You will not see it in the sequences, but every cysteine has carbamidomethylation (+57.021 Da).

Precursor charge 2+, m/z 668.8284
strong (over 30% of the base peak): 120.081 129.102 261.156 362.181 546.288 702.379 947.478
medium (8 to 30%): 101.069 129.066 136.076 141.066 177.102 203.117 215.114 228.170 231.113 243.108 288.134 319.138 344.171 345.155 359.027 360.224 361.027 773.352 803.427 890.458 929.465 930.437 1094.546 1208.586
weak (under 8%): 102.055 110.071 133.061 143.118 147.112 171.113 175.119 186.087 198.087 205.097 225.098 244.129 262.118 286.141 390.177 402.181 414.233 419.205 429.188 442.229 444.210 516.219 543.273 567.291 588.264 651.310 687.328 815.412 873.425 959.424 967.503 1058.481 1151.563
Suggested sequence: GAGGFGSTGVGEVKN (0.99)
Elemental formula: C56H89N17O21
Mass error: +0.3 ppm
Explained intensity: 70%
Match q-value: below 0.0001
Order not fixed by the main ion series: G1-A2, G9-V10, G11-E12
Assigned peaks: {"101.069": "a_2", "102.055": "imm(E)", "120.081": "imm(F)", "129.066": "b_2", "133.061": "y_1", "177.102": "int. GF-CO", "186.087": "b_3", "205.097": "int. GF", "215.114": "a_4", "225.098": "b_4-H2O", "228.170": "int. VK", "243.108": "b_4", "244.129": "y_2-NH3", "261.156": "y_2", "262.118": "int. GGF", "286.141": "int. VGE", "319.138": "int. GGFG", "360.224": "y_3", "362.181": "a_5", "390.177": "b_5", "414.233": "int. GEVK", "429.188": "b_6-H2O", "516.219": "b_7-H2O", "546.288": "y_5", "702.379": "y_7", "773.352": "b_10-H2O", "803.427": "y_8", "873.425": "y_9-NH3", "890.458": "y_9", "929.465": "y_10-H2O", "947.478": "y_10", "959.424": "b_12-H2O", "1058.481": "b_13-H2O", "1094.546": "y_11", "1151.563": "y_12", "1208.586": "y_13"}

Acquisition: The material is from Sordaria macrospora. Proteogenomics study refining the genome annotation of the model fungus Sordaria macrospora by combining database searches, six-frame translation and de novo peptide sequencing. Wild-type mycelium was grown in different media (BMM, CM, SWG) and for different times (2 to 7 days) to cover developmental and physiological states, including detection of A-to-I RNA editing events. Conditions of this sample: strain: R19027 (wild type); genotype: wild type; genome: PRJNA391581; material: mycelium; time: 7 days; medium: BMM liquid medium; method: trypsin digestion, pH 8. Cleaved with trypsin.